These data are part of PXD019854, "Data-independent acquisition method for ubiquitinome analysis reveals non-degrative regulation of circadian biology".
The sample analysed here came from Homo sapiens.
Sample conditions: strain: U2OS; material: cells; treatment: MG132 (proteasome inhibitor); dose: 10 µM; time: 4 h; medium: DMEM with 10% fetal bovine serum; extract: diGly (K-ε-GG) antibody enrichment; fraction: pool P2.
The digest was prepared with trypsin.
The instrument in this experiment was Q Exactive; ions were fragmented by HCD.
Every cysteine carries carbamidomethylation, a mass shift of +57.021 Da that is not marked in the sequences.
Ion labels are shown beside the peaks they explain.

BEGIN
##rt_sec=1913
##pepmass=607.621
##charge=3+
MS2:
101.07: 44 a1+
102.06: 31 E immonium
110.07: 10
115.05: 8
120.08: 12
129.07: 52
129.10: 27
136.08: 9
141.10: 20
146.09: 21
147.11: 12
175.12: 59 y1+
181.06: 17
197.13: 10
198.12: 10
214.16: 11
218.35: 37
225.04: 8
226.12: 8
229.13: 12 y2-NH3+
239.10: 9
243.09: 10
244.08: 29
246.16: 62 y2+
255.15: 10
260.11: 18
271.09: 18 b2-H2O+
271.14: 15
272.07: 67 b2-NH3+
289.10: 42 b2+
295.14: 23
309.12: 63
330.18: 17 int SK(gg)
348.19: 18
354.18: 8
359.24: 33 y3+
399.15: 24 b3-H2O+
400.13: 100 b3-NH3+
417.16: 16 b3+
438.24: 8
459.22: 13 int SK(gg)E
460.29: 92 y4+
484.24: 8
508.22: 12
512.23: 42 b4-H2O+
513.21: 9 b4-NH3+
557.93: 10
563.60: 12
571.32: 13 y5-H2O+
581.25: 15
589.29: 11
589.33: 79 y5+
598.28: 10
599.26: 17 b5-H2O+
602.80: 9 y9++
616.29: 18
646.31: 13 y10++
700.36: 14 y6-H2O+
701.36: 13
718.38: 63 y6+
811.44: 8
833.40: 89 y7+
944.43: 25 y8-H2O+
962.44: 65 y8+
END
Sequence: QCQISK(gg)EDEETLAR - 99%
Explained intensity: 64%
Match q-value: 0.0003
Neutral mass: 1819.841 Da